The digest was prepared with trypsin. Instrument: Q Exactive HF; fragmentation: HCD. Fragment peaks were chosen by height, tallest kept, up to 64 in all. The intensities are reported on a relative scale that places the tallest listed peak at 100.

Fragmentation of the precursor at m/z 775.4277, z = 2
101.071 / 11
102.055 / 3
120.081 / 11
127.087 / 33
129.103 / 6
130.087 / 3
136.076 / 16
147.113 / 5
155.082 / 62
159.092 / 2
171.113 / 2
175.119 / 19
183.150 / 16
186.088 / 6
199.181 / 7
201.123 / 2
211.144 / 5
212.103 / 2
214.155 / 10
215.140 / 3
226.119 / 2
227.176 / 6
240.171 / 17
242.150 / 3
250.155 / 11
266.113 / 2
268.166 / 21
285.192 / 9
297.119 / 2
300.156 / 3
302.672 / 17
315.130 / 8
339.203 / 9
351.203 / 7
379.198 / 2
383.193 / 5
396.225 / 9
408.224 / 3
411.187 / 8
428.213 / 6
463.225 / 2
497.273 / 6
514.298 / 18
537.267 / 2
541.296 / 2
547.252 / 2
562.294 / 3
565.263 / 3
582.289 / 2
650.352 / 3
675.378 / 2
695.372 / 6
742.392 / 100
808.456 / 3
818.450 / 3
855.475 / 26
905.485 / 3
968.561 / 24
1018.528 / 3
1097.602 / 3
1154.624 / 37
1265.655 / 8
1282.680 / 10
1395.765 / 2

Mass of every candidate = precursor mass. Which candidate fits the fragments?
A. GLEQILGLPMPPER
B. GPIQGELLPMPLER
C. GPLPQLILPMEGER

GPIQGELLPMPLER, option B. Looking at matched b and y ions, we get 5 for A, 15 for B and 5 for C.

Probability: 0.99
Assignments: {"Imm-Q": 101.071, "Imm-E": 102.055, "a2": 127.087, "b2": 155.082, "y1": 175.119, "internal-PI-CO": 183.150, "internal-QG": 186.088, "internal-LL-CO": 199.181, "internal-PI": 211.144, "internal-IQ-CO": 214.155, "internal-LL": 227.176, "a3": 240.171, "internal-IQ": 242.150, "b3-H2O": 250.155, "b3": 268.166, "internal-QGE-H2O": 297.119, "internal-GEL": 300.156, "internal-QGE": 315.130, "internal-PIQ": 339.203, "b4-NH3": 379.198, "b4": 396.225, "internal-IQGE": 428.213, "y4-NH3": 497.273, "y4": 514.298, "b6-NH3": 565.263, "b6": 582.289, "b7": 695.372, "y6": 742.392, "b8": 808.456, "y7": 855.475, "y8": 968.561, "y9": 1097.602, "y10": 1154.624, "y11-NH3": 1265.655, "y11": 1282.680, "y12": 1395.765}